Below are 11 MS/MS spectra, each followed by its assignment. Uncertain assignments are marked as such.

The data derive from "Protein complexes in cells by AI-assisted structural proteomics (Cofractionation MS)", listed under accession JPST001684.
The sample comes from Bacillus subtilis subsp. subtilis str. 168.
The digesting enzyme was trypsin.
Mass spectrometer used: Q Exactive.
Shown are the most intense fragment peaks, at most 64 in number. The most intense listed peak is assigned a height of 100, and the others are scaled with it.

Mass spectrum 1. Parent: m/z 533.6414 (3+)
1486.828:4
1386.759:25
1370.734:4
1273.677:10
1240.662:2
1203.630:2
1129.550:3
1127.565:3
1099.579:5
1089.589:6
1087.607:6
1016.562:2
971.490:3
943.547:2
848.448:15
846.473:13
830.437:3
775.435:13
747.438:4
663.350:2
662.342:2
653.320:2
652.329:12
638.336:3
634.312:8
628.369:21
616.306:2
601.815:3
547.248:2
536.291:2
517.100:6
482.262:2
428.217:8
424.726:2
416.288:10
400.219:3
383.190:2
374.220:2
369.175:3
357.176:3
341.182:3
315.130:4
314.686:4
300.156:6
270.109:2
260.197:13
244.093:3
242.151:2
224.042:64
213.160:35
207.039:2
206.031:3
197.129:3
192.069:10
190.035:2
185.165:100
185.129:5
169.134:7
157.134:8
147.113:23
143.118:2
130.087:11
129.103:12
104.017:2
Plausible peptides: no peptide assigned

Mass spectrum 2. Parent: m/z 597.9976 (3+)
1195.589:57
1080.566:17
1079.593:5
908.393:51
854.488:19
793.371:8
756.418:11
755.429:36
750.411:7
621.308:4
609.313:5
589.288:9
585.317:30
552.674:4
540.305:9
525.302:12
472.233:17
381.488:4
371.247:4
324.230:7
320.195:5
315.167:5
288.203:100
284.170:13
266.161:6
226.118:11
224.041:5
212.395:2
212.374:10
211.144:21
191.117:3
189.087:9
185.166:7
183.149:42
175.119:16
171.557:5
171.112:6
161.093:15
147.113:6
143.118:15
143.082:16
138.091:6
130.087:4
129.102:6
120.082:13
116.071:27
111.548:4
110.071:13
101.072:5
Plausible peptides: {"STPILNSPQVGILGMHK": 0.99}
Modified residues: none
Explained intensity: 31%
Bonds covered: 8 of 16
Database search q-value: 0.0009
Specificity: one end was not made by the enzyme
Peak identities: 101.072 = imm. Q, 110.071 = imm. H, 129.102 = y1-H2O, 130.087 = y1-NH3, 147.113 = y1, 161.093 = a2, 189.087 = b2, 266.161 = y2-H2O, 284.170 = y2, 315.167 = int(LNS), 324.230 = int(PIL), 472.233 = y4, 525.302 = int(PILNS), 540.305 = y10^2, 585.317 = y5, 755.429 = y7, 854.488 = y8, 1079.593 = y10

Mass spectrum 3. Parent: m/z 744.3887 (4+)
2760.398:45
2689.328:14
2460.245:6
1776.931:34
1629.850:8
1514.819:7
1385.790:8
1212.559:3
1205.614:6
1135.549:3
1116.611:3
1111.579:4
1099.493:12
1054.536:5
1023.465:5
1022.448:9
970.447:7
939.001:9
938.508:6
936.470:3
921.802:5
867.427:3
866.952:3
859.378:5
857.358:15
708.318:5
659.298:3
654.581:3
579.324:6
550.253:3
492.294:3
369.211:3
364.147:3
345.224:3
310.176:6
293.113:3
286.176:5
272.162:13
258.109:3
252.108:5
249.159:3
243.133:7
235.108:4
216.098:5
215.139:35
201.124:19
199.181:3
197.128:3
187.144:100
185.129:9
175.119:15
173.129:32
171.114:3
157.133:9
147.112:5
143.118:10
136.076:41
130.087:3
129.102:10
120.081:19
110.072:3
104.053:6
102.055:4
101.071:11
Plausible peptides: not identified

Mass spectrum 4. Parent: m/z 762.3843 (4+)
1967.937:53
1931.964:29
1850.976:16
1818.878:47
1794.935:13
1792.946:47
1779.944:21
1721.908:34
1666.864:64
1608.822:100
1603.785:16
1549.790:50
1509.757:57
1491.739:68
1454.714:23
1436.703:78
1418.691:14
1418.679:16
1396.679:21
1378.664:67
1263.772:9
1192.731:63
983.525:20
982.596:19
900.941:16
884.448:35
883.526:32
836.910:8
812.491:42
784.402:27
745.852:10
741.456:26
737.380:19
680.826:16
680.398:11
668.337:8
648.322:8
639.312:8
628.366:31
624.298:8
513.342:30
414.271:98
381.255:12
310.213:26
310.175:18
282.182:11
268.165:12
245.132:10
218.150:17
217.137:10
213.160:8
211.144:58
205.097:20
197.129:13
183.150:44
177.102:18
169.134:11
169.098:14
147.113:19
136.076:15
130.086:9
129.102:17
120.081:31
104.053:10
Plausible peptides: {"VTDHYEGLRFNTGISQLMVFINEAYK with an M+1 precursor": 0.90}
Modified residues: none
Explained intensity: 18%
Bonds covered: 10 of 25
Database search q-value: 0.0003
Peak identities: 104.053 = imm. M, 120.081 = imm. F, 129.102 = y1-H2O, 130.086 = y1-NH3, 136.076 = imm. Y, 147.113 = y1, 310.175 = y2, 624.298 = y5, 737.380 = y6, 745.852 = b13^2, 836.910 = b15-H2O^2, 884.448 = y7, 900.941 = b16-H2O^2, 983.525 = y8, 1603.785 = b14, 1818.878 = b16, 1931.964 = b17

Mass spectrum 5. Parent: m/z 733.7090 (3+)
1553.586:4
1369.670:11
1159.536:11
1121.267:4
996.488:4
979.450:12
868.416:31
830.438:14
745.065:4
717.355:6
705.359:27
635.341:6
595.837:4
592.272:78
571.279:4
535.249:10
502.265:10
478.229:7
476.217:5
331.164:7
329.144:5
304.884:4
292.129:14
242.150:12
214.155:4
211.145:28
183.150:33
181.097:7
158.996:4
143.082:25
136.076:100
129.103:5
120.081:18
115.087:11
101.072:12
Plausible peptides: {"AAADFLQIPLYQYLGGFN[Ammonia-loss]SK": 0.75}
Peak identities: 101.072 = imm. Q, 115.087 = a2, 120.081 = imm. F, 129.103 = y1-H2O, 136.076 = imm. Y, 143.082 = b2, 183.150 = int(IP-CO), 211.145 = int(IP), 214.155 = int(LQ-CO), 242.150 = int(LQ), 292.129 = int(YQ), 329.144 = b4, 331.164 = y3, 476.217 = b5, 478.229 = y4, 502.265 = int(PLYQ), 535.249 = y5, 571.279 = b6-H2O, 592.272 = y6, 705.359 = y7, 717.355 = b7, 830.438 = b8, 868.416 = y8, 979.450 = y9-NH3, 996.488 = y9, 1159.536 = y10, 1369.670 = y12

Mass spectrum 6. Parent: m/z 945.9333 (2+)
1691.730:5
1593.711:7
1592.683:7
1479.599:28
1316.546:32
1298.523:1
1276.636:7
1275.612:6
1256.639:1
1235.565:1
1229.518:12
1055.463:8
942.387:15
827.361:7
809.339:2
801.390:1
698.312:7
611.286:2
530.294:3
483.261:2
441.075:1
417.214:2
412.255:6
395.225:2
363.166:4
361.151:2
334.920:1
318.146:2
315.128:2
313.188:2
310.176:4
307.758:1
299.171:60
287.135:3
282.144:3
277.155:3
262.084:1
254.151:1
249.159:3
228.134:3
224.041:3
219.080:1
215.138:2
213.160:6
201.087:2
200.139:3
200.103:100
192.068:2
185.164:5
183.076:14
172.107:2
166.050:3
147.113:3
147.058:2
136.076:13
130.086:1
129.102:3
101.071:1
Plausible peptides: {"AQVLYSC[+71.0371]IDESN[-17.0265]GFYK": 0.40}
Peak identities: 101.071 = imm. Q, 129.102 = y1-H2O, 130.086 = y1-NH3, 136.076 = imm. Y, 147.113 = y1, 172.107 = a2, 183.076 = b2-NH3, 185.164 = int(VL-CO), 200.103 = b2, 200.139 = int(QV-CO), 213.160 = int(VL), 228.134 = int(QV), 249.159 = int(LY-CO), 262.084 = int(SC[+71.0371]), 277.155 = int(LY), 282.144 = b3-NH3, 299.171 = b3, 310.176 = y2, 395.225 = b4-NH3, 412.255 = b4, 611.286 = y5, 698.312 = y6, 809.339 = y7-H2O, 827.361 = y7, 942.387 = y8, 1055.463 = y9, 1229.518 = y10, 1298.523 = y11-H2O, 1316.546 = y11, 1479.599 = y12, 1592.683 = y13, 1691.730 = y14

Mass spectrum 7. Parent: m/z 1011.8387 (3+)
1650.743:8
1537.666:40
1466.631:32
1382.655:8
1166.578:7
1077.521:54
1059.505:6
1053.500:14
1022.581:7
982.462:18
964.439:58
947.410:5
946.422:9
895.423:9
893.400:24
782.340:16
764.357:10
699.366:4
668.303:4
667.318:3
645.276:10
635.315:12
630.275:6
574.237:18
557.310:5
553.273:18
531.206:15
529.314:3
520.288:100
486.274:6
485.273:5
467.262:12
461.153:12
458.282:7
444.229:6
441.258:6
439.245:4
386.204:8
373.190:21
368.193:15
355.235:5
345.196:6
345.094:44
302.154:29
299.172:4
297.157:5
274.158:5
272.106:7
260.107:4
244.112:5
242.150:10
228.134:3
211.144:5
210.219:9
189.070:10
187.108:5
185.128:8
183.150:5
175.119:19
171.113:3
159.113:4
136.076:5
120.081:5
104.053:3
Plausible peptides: {"SVAGAVVDPLLPC[+71.0371]MQVSELASLNN[+0.9840]NTYR": 0.70, "SVAGAVVDPLLPC[+71.0371]MQVSELASLN[+0.9840]NNTYR": 0.15}
Positional isomers that this scan does not fully resolve.
Peak identities (first sequence): 104.053 = imm. M, 136.076 = imm. Y, 159.113 = a2, 175.119 = y1, 187.108 = b2, 228.134 = int(VAG), 297.157 = b4-H2O, 299.172 = int(VAGA), 368.193 = b5-H2O, 386.204 = b5, 467.262 = b6-H2O, 485.273 = b6, 531.206 = int(PC[+71.0371]MQ), 553.273 = y4, 630.275 = int(PC[+71.0371]MQV), 668.303 = y5, 699.366 = b8, 782.340 = y6, 895.423 = y7, 964.439 = y8-H2O, 982.462 = y8, 1022.581 = b11, 1053.500 = y9, 1166.578 = y10, 1382.655 = y12

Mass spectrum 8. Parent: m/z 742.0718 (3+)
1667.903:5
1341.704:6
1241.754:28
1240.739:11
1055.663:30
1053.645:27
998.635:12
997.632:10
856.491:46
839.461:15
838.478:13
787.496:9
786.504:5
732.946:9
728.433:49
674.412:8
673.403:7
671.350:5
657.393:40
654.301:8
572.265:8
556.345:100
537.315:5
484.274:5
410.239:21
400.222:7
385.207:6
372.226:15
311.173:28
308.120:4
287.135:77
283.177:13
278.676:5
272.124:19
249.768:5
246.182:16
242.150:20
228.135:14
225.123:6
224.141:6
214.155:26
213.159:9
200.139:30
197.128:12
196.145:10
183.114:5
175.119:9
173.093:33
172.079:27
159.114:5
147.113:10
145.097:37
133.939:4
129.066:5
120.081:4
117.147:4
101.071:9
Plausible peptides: unassigned

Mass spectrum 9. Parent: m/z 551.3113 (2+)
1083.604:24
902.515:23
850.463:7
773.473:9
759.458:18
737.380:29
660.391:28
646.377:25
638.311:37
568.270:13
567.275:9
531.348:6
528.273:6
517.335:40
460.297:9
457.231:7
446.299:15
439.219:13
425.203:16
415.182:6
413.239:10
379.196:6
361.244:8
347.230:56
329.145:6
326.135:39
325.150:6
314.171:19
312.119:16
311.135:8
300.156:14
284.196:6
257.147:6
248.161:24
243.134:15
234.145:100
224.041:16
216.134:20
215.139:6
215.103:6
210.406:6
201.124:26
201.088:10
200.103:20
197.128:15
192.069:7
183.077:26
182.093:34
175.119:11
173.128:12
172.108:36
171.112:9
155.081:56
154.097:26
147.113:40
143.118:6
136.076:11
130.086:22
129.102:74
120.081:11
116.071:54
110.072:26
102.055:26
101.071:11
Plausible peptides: {"QAELE[Methyl]AVISK": 0.80, "QAE[Methyl]LEAVISK": 0.10}
Positional isomers that this scan does not fully resolve.
Peak identities (first sequence): 101.071 = a1, 102.055 = imm. E, 129.102 = y1-H2O, 130.086 = y1-NH3, 143.118 = int(AV-CO), 147.113 = y1, 171.112 = int(AV), 172.108 = a2, 173.128 = int(IS-CO), 182.093 = b2-H2O, 183.077 = b2-NH3, 200.103 = b2, 201.088 = int(AE), 201.124 = int(IS), 215.103 = int(E[Methyl]A), 215.139 = int(EL-CO), 216.134 = y2-H2O, 234.145 = y2, 243.134 = int(EL), 257.147 = int(LE[Methyl]), 284.196 = int(AVI), 311.135 = b3-H2O, 312.119 = b3-NH3, 314.171 = int(AEL), 329.145 = b3, 347.230 = y3, 425.203 = b4-NH3, 446.299 = y4, 457.231 = int(AELE[Methyl]), 517.335 = y5, 567.275 = b5-H2O, 638.311 = b6-H2O, 660.391 = y6, 737.380 = b7-H2O, 773.473 = y7, 850.463 = b8-H2O, 902.515 = y8

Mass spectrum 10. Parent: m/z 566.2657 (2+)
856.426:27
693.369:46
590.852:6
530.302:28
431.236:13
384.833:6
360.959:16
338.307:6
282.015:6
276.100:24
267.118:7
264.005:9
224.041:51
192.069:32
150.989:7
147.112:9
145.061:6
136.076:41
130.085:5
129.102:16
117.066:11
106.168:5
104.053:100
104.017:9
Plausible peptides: {"SGMYYVNQR[Methyl]": 0.85}
Modified residues: methylation on R9
Explained intensity: 61%
Bonds covered: 5 of 8
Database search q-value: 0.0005
Peak identities: 104.053 = imm. M, 117.066 = a2, 136.076 = imm. Y, 145.061 = b2, 276.100 = b3, 431.236 = y3, 530.302 = y4, 693.369 = y5, 856.426 = y6

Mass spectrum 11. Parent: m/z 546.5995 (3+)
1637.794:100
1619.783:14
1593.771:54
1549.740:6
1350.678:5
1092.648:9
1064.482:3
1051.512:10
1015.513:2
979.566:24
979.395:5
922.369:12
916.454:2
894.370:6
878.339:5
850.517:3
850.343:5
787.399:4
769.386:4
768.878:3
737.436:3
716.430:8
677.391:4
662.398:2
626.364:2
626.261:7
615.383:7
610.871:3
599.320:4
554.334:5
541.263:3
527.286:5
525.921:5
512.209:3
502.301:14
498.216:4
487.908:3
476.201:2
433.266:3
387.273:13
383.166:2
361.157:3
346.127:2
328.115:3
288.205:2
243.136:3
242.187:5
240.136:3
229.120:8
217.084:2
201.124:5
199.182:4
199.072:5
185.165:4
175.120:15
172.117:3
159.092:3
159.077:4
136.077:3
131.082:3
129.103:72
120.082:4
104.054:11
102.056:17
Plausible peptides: {"TGEWLPAETLDVIR plus a calcium ion in place of two protons (+37.947 Da), site not determined": 0.90}
Peak identities: 102.056 = imm. E, 131.082 = a2, 159.077 = b2, 159.092 = imm. W, 175.120 = y1, 243.136 = y4-NH3^2, 288.205 = y2, 387.273 = y3, 502.301 = y4, 615.383 = y5, 716.430 = y6, 768.878 = y13^2, 769.386 = y13^2 M+1, 894.370 = a8, 922.369 = b8, 1051.512 = y9, 1350.678 = y11, 1637.794 = parent